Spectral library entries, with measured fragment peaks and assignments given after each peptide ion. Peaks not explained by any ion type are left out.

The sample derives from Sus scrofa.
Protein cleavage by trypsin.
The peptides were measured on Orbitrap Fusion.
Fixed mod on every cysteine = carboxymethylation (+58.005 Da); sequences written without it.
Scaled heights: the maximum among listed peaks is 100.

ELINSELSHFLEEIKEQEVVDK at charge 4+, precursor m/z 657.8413
add_peak(215.1396, 100) a2 / add_peak(225.1241, 21) b2-H2O / add_peak(243.1345, 29) b2
add_peak(262.1405, 43) y2 / add_peak(331.1255, 15) NSE internal / add_peak(361.2095, 18) y3
add_peak(460.2811, 14) y4 / add_peak(487.7628, 21) y8^2 / add_peak(544.3068, 34) y9^2
add_peak(581.6390, 16) y14^3 / add_peak(717.3836, 20) y6 / add_peak(720.3705, 56) y18^3
add_peak(720.7056, 86) y18^3 13C / add_peak(758.3862, 41) y19^3 / add_peak(758.7209, 84) y19^3 13C
add_peak(796.0814, 13) y20^3 / add_peak(796.4157, 26) y20^3 13C / add_peak(803.4260, 30) y13^2
add_peak(828.4160, 16) y7-H2O / add_peak(846.4254, 57) y7 / add_peak(871.9595, 15) y14^2
add_peak(915.4743, 40) y15^2 / add_peak(915.9727, 60) y15^2 13C / add_peak(972.0108, 31) y16^2
add_peak(972.5165, 45) y16^2 13C / add_peak(974.5213, 25) y8 / add_peak(1036.5286, 16) y17^2
add_peak(1080.0437, 14) y18^2 / add_peak(1080.5549, 36) y18^2 13C
How sure: 0.99

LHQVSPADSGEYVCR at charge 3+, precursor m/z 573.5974
add_peak(145.0614, 7) SG internal / add_peak(175.1195, 27) y1 / add_peak(187.0715, 7) AD internal
add_peak(228.1351, 7) QV internal / add_peak(251.1510, 38) b2 / add_peak(284.1249, 27) PAD internal
add_peak(319.1086, 9) y2-NH3 / add_peak(331.6870, 7) b6^2 / add_peak(336.1350, 24) y2
add_peak(371.1588, 12) SPAD internal / add_peak(379.2108, 29) b3 / add_peak(435.2049, 44) y3
add_peak(478.2797, 21) b4 / add_peak(547.3021, 43) b5-H2O / add_peak(565.3118, 46) b5
add_peak(598.2694, 100) y4 / add_peak(709.2973, 7) y5-H2O / add_peak(727.3135, 32) y5
add_peak(733.4041, 13) b7 / add_peak(784.3331, 63) y6 / add_peak(848.4268, 14) b8
add_peak(871.3671, 37) y7 / add_peak(968.3831, 12) y8-H2O / add_peak(986.3912, 33) y8
add_peak(1057.4419, 10) y9 / add_peak(1121.5253, 7) b11
How sure: 0.99

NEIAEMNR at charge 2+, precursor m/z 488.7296
add_peak(102.0555, 7) Imm-E / add_peak(157.1344, 1) IA-CO internal / add_peak(158.0933, 2) y1-NH3
add_peak(175.1199, 10) y1 / add_peak(185.1296, 2) IA internal / add_peak(201.0884, 3) AE internal
add_peak(216.0990, 34) a2 / add_peak(226.0835, 19) b2-H2O / add_peak(227.0669, 2) b2-NH3
add_peak(244.0943, 40) b2 / add_peak(272.1368, 5) y2-NH3 / add_peak(289.1640, 4) y2
add_peak(314.1732, 2) EIA internal / add_peak(339.1688, 2) b3-H2O / add_peak(340.1536, 3) b3-NH3
add_peak(357.1797, 12) b3 / add_peak(403.1787, 4) y3-NH3 / add_peak(420.2057, 23) y3
add_peak(531.2392, 4) y4-H2O / add_peak(549.2495, 24) y4 / add_peak(602.2769, 2) y5-H2O
add_peak(603.2635, 4) y5-NH3 / add_peak(620.2867, 100) y5 / add_peak(716.3491, 3) y6-NH3
add_peak(733.3711, 64) y6 / add_peak(844.4038, 1) y7-H2O / add_peak(862.4113, 3) y7
How sure: 0.99